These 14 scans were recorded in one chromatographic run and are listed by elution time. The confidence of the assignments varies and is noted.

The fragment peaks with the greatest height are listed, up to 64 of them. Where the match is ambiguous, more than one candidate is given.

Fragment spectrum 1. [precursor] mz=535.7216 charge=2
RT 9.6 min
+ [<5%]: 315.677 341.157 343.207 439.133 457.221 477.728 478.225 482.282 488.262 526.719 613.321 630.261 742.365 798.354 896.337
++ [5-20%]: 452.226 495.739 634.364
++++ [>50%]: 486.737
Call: S[Phospho]GSEMRPAR
Assignment confidence: 95%
Other candidates: none close
Fragment assignments: y5^2+ (315.68), y3 (343.21), y8^2+ (452.23), y4-NH3 (482.28), precursor-H3PO4^2+ (486.74), precursor-H2O^2+ (526.72), y5-NH3 (613.32), b6-H3PO4 (630.26), y6-NH3 (742.37), b8-H3PO4 (798.35), b8 (896.34)

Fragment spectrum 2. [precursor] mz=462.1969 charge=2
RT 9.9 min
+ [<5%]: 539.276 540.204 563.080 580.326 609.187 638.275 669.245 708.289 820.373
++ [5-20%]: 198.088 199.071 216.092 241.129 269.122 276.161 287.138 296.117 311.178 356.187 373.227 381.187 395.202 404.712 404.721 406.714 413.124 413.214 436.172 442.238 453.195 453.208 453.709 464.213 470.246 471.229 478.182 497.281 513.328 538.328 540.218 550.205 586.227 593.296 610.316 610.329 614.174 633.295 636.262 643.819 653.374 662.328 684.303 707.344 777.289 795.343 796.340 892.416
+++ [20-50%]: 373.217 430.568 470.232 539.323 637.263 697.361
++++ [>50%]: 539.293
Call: QSAPS[Phospho]PTR
Assignment confidence: 98%
Other candidates: none close
Fragment assignments: b2-H2O (198.09), b2-NH3 (199.07), b3-H2O (269.12), b3 (287.14), y3-NH3 (356.19), y3 (373.22), precursor-H3PO4^2+ (413.21), y4-H3PO4 (442.24), precursor-H2O^2+ (453.20), b5-H3PO4 (453.21), y5-H3PO4 (539.29), y4 (540.22), y6-H3PO4 (610.33), y5 (637.26), y7-H3PO4 (697.36), y7 (795.34)

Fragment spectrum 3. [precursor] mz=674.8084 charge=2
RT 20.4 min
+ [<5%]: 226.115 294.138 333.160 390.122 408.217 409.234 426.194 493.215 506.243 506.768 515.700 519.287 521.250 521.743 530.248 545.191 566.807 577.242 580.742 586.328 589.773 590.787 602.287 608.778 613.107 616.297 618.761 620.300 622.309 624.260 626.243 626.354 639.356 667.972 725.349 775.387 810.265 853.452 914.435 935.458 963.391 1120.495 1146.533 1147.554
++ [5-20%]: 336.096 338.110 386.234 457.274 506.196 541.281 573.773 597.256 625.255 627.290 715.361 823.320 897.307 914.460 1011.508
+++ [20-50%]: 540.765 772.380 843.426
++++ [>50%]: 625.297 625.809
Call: AVS[Phospho]PAAGEEAPAAK
Assignment confidence: 99%
Other candidates: none close
Fragment assignments: int(S[Phospho]PA) (336.10), b3 (338.11), y4 (386.23), b5-H3PO4 (408.22), int(PAAGE) (426.19), y5 (457.27), b5 (506.20), y12-H3PO4^2+ (540.77), b6 (577.24), y12-H2O^2+ (580.74), y6 (586.33), y7 (715.36), y8 (772.38), y9 (843.43), y10 (914.46), b10 (963.39), y11 (1011.51)

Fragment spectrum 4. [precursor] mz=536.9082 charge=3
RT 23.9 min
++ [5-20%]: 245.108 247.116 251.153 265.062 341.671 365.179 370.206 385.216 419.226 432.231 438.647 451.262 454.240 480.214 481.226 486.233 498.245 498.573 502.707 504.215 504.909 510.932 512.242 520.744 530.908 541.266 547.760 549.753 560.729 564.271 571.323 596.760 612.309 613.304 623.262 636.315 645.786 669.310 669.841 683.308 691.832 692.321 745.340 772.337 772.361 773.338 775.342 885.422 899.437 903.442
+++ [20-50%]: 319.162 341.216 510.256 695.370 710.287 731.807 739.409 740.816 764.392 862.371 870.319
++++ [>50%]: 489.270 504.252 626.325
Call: RLDS[Phospho]SAC[Carbamidomethyl]LHAVGDK
Assignment confidence: 75%
Other candidates: RLDSS[Phospho]AC[Carbamidomethyl]LHAVGDK [25%]
Same sequence; the site is what is uncertain.
Fragment assignments, taking the likeliest candidate: y3 (319.16), y7^2+ (370.21), b3 (385.22), b4-H3PO4 (454.24), y5 (489.27), precursor-H3PO4^3+ (504.25), y10-NH3^2+ (520.74), precursor-H2O^3+ (530.91), b5-H3PO4 (541.27), b9^2+ (560.73), b6-H3PO4 (612.31), y6 (626.33), b11^2+ (645.79), b6 (710.29), b13^2+ (731.81), y7 (739.41), b7-H3PO4 (772.34), b7 (870.32), b8-H3PO4 (885.42), y8 (899.44)

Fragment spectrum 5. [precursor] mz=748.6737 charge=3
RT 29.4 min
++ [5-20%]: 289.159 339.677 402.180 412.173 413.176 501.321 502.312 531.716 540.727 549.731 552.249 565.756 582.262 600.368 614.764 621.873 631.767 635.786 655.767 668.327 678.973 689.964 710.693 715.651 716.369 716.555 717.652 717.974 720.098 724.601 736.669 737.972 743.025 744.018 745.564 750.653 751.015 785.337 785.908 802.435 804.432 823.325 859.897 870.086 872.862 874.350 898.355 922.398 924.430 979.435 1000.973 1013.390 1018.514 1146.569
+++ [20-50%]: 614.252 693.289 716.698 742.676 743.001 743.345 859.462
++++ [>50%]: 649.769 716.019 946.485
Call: RRDS[Phospho]LDSSTEASGSDVVLGGR
Assignment confidence: 55%
Other candidates: RRDSLDSS[Phospho]TEASGSDVVLGGR [15%]; RRDSLDS[Phospho]STEASGSDVVLGGR [10%]; RRDSLDSST[Phospho]EASGSDVVLGGR [5%]
Same sequence; the site is what is uncertain.
Fragment assignments, taking the likeliest candidate: y3 (289.16), b6^2+ (412.17), y5 (501.32), b9-H2O^2+ (540.73), b9^2+ (549.73), y6 (600.37), b10^2+ (614.25), b11^2+ (649.77), b12^2+ (693.29), precursor-H3PO4^3+ (716.02), precursor-H2O^3+ (742.68), precursor-NH3^3+ (743.00), y8 (802.44), b6 (823.33), y9 (859.46), y18-H3PO4^2+ (859.90), y10 (946.49), y12 (1146.57)

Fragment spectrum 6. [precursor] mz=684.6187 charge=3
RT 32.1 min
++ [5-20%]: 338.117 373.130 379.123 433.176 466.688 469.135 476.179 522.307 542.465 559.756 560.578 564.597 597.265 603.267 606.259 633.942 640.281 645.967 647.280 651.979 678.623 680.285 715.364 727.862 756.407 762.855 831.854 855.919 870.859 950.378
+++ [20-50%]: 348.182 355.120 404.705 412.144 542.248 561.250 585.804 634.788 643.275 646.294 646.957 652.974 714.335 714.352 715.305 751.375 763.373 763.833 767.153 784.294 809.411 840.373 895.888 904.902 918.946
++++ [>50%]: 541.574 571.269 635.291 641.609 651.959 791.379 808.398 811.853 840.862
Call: EDQGPPC[Carbamidomethyl]PS[Phospho]PVGGGDPLHR
Assignment confidence: 90%
Other candidates: none close
Fragment assignments: b3-H2O (355.12), b3 (373.13), y8^2+ (404.71), b4-H2O (412.14), y4 (522.31), y16^3+ (560.58), y12-H3PO4^2+ (585.80), y17^3+ (603.27), b6-H2O (606.26), y12^2+ (634.79), y18^3+ (641.61), precursor-H3PO4^3+ (651.96), precursor-H2O^3+ (678.62), y14-H3PO4^2+ (714.35), y7 (751.38), y15-H3PO4^2+ (762.86), b7 (784.29), y8-NH3 (791.38), y8 (808.40), y15^2+ (811.85), y16-NH3^2+ (831.85), y16^2+ (840.37), y17-NH3^2+ (895.89), b9-H3PO4 (950.38)

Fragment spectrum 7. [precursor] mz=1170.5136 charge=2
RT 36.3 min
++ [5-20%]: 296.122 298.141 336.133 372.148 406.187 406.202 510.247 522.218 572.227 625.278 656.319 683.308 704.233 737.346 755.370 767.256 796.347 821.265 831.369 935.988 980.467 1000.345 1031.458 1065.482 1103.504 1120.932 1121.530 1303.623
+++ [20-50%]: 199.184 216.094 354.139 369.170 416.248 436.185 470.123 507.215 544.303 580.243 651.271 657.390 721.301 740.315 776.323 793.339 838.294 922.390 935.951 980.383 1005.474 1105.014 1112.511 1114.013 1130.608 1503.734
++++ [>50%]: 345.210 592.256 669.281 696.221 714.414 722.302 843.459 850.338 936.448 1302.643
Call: NTSS[Phospho]PEAAAEGDSTVEGLQAPTK
Assignment confidence: 75%
Other candidates: NTS[Phospho]SPEAAAEGDSTVEGLQAPTK [20%]
Same sequence; the site is what is uncertain.
Fragment assignments, taking the likeliest candidate: b2 (216.09), int(PEA) (298.14), y3 (345.21), b4-H3PO4 (372.15), y4 (416.25), b4 (470.12), y5 (544.30), y6 (657.39), b7-H3PO4 (669.28), b6 (696.22), y7 (714.41), b8-H3PO4 (740.32), b7 (767.26), b8-NH3 (821.27), b8 (838.29), y8 (843.46), y19^2+ (935.95), y19^2+ 13C (936.45), precursor-H3PO4^2+ (1121.53), y11 (1130.61), y13 (1302.64)

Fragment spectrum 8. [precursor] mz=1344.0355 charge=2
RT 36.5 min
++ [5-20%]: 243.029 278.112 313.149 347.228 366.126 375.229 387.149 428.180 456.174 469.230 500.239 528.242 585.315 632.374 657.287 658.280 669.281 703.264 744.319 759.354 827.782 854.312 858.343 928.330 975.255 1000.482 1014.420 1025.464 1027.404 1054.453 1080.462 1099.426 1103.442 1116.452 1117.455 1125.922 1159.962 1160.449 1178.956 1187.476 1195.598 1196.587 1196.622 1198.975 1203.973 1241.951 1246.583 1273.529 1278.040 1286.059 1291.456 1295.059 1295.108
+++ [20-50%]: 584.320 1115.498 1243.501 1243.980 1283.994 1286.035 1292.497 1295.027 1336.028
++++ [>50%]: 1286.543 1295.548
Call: SPQGSAESTSS[Phospho]DKDDDEATDYVFR
Assignment confidence: 40%
Other candidates: SPQGSAESTS[Phospho]SDKDDDEATDYVFR [30%]; SPQGSAEST[Phospho]SSDKDDDEATDYVFR [10%]; SPQGSAES[Phospho]TSSDKDDDEATDYVFR [10%]
Same sequence; the site is what is uncertain.
Fragment assignments, taking the likeliest candidate: b3 (313.15), b6 (528.24), y4 (584.32), b7 (657.29), b8 (744.32), y8 (1000.48), y9 (1115.50), b12-H3PO4 (1116.45), b12-H3PO4 13C (1117.46), y21-H2O^2+ (1178.96), y22-NH3^2+ (1243.50), precursor-H3PO4^2+ (1295.06)

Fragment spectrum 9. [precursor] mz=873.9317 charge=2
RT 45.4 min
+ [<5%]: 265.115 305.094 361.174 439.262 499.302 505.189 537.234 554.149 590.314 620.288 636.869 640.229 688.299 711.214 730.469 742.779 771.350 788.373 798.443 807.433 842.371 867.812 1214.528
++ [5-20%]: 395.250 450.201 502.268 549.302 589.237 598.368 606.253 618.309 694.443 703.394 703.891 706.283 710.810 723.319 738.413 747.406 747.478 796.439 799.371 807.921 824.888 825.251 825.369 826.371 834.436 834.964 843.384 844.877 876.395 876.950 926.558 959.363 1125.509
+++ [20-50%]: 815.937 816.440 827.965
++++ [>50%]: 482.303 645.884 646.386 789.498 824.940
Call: S[Phospho]SSDPPAVHPPLPPLR
Assignment confidence: 40%
Other candidates: SSS[Phospho]DPPAVHPPLPPLR [35%]; SS[Phospho]SDPPAVHPPLPPLR [10%]
Same sequence; the site is what is uncertain.
Fragment assignments, taking the likeliest candidate: y4 (482.30), b5 (554.15), y12^2+ (645.88), y12^2+ 13C (646.39), y13^2+ (703.39), y13^2+ 13C (703.89), b8-H3PO4 (723.32), y14-NH3^2+ (738.41), y7 (789.50), precursor-H3PO4^2+ (824.94), y8 (926.56)

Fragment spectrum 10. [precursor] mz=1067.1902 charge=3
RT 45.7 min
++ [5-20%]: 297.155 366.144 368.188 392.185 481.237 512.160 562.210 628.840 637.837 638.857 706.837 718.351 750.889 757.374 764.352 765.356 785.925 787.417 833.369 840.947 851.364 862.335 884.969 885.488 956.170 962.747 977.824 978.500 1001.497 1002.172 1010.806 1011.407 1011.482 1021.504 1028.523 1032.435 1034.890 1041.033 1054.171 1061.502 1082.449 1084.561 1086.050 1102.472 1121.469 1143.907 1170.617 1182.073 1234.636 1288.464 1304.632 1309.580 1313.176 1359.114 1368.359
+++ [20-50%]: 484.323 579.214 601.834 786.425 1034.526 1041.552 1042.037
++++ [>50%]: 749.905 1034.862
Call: VASGPS[Phospho]PGEGISPQSAQAPQAPGDNHVVPVLR
Assignment confidence: 55%
Other candidates: VAS[Phospho]GPSPGEGISPQSAQAPQAPGDNHVVPVLR [35%]
Same sequence; the site is what is uncertain.
Fragment assignments, taking the likeliest candidate: b4-H2O (297.16), b6-H3PO4 (481.24), y4 (484.32), b6 (579.21), y11^2+ (601.83), y12-NH3^2+ (628.84), y14^2+ (749.91), b9-H3PO4 (764.35), y16-NH3^2+ (840.95), b9 (862.34), y17^2+ (884.97), b12-H3PO4 (1021.50), b11 (1032.44), precursor-H3PO4^3+ (1034.53), precursor-H3PO4^3+ 13C (1034.86), y20^2+ (1041.03), precursor-NH3^3+ (1061.50), y21^2+ (1084.56)

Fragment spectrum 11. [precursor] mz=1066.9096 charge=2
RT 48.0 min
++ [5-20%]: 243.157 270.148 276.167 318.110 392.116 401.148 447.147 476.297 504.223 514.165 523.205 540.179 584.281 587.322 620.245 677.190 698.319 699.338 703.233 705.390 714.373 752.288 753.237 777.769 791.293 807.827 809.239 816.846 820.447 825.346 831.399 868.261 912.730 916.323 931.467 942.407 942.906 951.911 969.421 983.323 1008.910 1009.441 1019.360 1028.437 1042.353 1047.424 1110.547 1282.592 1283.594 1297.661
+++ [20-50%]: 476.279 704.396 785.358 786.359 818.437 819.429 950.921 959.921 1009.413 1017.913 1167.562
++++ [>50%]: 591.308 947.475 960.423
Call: SSLS[Phospho]S[Phospho]NDDGYENIDSLTR
Assignment confidence: 25%
Other candidates: S[Phospho]SLS[Phospho]SNDDGYENIDSLTR [20%]; S[Phospho]SLSS[Phospho]NDDGYENIDSLTR [20%]; SS[Phospho]LSS[Phospho]NDDGYENIDSLTR [15%]; none of these [20%]
Same sequence; the site is what is uncertain.
Fragment assignments, taking the likeliest candidate: b3-H2O (270.15), y2 (276.17), y4 (476.28), y10^2+ (584.28), y5 (591.31), y6 (704.40), b7-H3PO4 (753.24), y7 (818.44), b8-H3PO4 (868.26), y8 (947.48), precursor-H3PO4^2+ (1017.91), y9 (1110.55), y10 (1167.56), y11 (1282.59), y11 13C (1283.59)

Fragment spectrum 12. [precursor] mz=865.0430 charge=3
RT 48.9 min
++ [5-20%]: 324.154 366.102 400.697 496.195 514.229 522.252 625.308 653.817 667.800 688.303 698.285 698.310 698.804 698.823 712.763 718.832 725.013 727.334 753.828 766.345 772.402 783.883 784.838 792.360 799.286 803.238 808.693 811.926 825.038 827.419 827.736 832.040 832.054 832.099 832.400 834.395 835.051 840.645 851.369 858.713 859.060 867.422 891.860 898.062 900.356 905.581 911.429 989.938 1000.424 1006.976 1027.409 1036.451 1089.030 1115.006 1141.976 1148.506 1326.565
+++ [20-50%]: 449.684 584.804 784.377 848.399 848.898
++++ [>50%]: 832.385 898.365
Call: GLESTEAEMHIPSALEPSTSSS[Phospho]PR
Assignment confidence: 25%
Other candidates: GLESTEAEMHIPSALEPSTS[Phospho]SSPR [10%]; GLESTEAEMHIPSALEPSTSS[Phospho]SPR [10%]; GLESTEAEMHIPSALEPST[Phospho]SSSPR [5%]; none of these [50%]
Same sequence; the site is what is uncertain.
Fragment assignments, taking the likeliest candidate: y8-H3PO4^2+ (400.70), y8^2+ (449.68), y13^2+ (698.31), b14^2+ (727.33), b15^2+ (783.88), precursor-H3PO4^3+ (832.40), b16^2+ (848.40), b16^2+ 13C (848.90), y8 (898.37), y9 (1027.41)

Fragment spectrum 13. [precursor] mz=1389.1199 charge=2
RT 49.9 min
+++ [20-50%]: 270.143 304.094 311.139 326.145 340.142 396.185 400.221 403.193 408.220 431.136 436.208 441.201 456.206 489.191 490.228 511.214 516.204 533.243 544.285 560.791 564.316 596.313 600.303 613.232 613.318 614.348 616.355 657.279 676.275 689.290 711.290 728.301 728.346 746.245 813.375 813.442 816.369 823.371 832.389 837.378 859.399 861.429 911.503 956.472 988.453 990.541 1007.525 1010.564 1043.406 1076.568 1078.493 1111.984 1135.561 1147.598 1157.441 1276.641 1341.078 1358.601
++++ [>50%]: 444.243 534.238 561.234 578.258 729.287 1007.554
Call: MDSNIQGIENPGFEAS[Phospho]PPAQGIPEAK
Assignment confidence: 90%
Other candidates: none close
Fragment assignments: y4 (444.24), b5 (561.23), int(PPAQGI) (564.32), y6 (614.35), b6 (689.29), b7-H2O (728.30), b7-NH3 (729.29), y8 (813.44), b8 (859.40), b9 (988.45), y10-NH3 (990.54), y10 (1007.55), y11-H3PO4 (1076.57), y12-H3PO4 (1147.60), y13-H3PO4 (1276.64)

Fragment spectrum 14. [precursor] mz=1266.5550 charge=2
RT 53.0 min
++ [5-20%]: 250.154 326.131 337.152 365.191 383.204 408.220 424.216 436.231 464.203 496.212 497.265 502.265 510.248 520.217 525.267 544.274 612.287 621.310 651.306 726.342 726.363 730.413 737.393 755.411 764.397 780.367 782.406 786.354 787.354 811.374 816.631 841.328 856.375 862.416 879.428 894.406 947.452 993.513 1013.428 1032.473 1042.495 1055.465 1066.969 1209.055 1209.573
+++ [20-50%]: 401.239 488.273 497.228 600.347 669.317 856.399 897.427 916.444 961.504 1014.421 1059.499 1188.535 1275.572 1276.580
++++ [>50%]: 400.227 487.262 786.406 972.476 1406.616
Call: ATLS[Phospho]STSGLDLMSESGEGEISPQR
Assignment confidence: 25%
Other candidates: ATLSS[Phospho]TSGLDLMSESGEGEISPQR [25%]; ATLSSTS[Phospho]GLDLMSESGEGEISPQR [20%]; ATLSST[Phospho]SGLDLMSESGEGEISPQR [10%]; none of these [20%]
Same sequence; the site is what is uncertain.
Fragment assignments, taking the likeliest candidate: y3-NH3 (383.20), y3 (400.23), y4 (487.26), y5 (600.35), y7 (786.41), y17-NH3^2+ (894.41), y8-H2O (897.43), y9 (972.48), b10 (1013.43), y10-NH3 (1042.50), y10 (1059.50), y11 (1188.54), y12 (1275.57), y12 13C (1276.58), y13 (1406.62)

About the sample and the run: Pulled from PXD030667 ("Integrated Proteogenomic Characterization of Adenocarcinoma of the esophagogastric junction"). The biological source of the sample is Homo sapiens. Proteogenomic study of adenocarcinoma of the esophagogastric junction (AEG), profiling the proteome and phosphoproteome of tumor tissues and paired normal adjacent tissues from 103 untreated patients. Tumor versus normal differences and proteomic subtypes of tumors were examined. Digestion protease: trypsin. The peptides were measured on autoflex.